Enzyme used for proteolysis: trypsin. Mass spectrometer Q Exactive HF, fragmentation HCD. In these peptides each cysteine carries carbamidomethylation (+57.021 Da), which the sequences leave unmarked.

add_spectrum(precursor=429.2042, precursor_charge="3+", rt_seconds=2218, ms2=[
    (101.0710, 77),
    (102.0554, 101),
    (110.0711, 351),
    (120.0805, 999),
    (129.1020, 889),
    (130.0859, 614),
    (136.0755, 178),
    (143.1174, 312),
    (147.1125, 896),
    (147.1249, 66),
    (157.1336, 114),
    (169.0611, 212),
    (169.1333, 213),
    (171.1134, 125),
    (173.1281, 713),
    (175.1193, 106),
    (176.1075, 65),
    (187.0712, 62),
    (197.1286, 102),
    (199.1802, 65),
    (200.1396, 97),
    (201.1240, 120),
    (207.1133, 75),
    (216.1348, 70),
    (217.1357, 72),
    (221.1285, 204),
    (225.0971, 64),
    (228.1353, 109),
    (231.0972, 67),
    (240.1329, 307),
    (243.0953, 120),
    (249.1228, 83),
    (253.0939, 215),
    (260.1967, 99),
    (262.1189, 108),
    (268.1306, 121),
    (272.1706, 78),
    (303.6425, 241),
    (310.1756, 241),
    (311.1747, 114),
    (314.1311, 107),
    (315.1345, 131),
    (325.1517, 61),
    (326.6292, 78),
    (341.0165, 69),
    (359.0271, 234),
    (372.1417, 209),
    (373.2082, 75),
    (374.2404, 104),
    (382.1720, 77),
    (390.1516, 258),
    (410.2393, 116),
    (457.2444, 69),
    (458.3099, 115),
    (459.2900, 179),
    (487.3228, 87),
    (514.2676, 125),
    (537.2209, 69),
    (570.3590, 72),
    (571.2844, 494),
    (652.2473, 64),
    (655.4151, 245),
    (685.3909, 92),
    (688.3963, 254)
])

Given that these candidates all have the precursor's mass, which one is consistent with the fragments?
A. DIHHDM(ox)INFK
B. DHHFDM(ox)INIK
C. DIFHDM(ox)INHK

B, that is, DHHFDM(ox)INIK. Looking at matched b and y ions, we get 1 for A, 9 for B and 1 for C.

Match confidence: 99%
Annotated peaks: 120.0805 is imm F; 147.1125 is y(1); 129.1020 is y(1)-H2O; 130.0859 is y(1)-NH3; 110.0711 is imm H; 390.1516 is b(3); 253.0939 is b(2); 372.1417 is b(3)-H2O; 374.2404 is y(3); 260.1967 is y(2); 685.3909 is y(6)-CH4SO; 487.3228 is y(4); 326.6292 is b(5)++; 570.3590 is y(5)-CH4SO; 537.2209 is b(4); 225.0971 is a(2); 652.2473 is b(5)